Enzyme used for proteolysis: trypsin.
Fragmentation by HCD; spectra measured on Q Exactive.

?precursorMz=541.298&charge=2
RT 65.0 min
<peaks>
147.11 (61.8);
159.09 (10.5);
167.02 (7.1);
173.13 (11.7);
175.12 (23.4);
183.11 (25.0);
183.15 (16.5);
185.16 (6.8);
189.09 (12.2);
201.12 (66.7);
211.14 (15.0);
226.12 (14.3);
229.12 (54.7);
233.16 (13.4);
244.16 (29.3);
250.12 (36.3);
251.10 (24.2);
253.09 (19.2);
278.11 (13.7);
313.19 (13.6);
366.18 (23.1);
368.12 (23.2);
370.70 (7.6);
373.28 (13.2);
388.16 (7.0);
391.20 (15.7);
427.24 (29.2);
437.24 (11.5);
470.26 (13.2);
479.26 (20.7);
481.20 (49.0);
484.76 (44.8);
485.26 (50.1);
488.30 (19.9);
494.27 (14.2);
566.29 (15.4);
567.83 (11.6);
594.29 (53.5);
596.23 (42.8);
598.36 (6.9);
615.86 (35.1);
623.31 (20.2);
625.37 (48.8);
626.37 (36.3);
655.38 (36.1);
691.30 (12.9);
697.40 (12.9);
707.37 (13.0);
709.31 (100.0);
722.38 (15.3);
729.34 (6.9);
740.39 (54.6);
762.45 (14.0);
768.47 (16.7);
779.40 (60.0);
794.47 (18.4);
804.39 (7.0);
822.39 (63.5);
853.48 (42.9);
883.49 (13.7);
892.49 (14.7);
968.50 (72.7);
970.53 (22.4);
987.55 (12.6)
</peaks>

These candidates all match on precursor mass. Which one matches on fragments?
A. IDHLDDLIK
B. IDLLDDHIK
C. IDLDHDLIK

C fits best. The counts of b and y ions that match are 13 for A, 9 for B and 15 for C.

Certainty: high, 99%
What each peak is: 147.11 -> y1; 373.28 -> y3; 488.30 -> y4; 625.37 -> y5; 313.19 -> y5 2+; 740.39 -> y6; 370.70 -> y6 2+; 853.48 -> y7; 427.24 -> y7 2+; 968.50 -> y8; 484.76 -> y8 2+; 229.12 -> b2; 594.29 -> b5; 709.31 -> b6; 822.39 -> b7; 722.38 -> y6-H2O; 691.30 -> b6-H2O; 804.39 -> b7-H2O; 201.12 -> a2; 566.29 -> a5; 253.09 -> internal-DH; 366.18 -> internal-LDH; 368.12 -> internal-DHD; 479.26 -> internal-HDLI; 481.20 -> internal-DLDH; 485.26 -> y8 2+ isotope